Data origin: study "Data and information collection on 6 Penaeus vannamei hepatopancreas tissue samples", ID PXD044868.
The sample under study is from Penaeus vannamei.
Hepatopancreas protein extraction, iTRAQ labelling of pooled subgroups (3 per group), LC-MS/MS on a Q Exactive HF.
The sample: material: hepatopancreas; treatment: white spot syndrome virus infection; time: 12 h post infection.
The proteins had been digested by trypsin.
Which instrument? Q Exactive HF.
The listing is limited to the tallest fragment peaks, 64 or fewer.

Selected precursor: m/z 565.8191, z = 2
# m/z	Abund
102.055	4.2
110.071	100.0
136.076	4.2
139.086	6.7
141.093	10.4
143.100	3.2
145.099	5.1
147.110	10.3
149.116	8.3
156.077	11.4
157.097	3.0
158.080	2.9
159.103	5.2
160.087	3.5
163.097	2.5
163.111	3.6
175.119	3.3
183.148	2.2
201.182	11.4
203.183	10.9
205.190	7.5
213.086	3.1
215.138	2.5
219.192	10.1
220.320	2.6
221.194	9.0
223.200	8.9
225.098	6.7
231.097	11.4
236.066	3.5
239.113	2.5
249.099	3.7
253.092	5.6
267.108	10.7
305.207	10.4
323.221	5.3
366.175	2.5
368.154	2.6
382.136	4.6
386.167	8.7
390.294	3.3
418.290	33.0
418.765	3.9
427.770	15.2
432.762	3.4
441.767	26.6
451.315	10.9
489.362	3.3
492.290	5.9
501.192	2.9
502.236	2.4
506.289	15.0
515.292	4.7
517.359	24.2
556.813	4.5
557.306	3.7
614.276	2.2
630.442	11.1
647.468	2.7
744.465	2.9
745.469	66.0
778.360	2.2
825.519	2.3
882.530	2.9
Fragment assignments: 102.055 y1-H2O, 110.071 H immonium, 225.098 int DH-CO, 231.097 y2-H2O, 239.113 int HE-CO, 249.099 int HE-H2O, 253.092 int DH, 267.108 int HE, 366.175 int LDH, 368.154 y3-H2O, 386.167 y3, 390.294 a1, 418.290 b1, 432.762 b5-H2O²⁺, 441.767 b5²⁺, 489.362 a2, 501.192 y4, 506.289 b6²⁺, 517.359 b2, 556.813 p-H2O²⁺, 557.306 p-NH3²⁺, 614.276 y5, 630.442 b3, 745.469 b4, 882.530 b5
Proposed peptide: (+304.21)-LVLDHET, probability 98%
Modifications: an iTRAQ 8-plex tag on the N-terminus
Molecular formula: C43[13C]7H83N12[15N]O16
Monoisotopic mass: 1129.6286 Da
Precursor error: -4.4 ppm
Cleavages seen: 6 of 6
From protein: Sphingomyelin phosphodiesterase (C7M84_010763, A0A423T323)
Location: 505-511
Species: Penaeus vannamei
Cleavage: one end was not made by the enzyme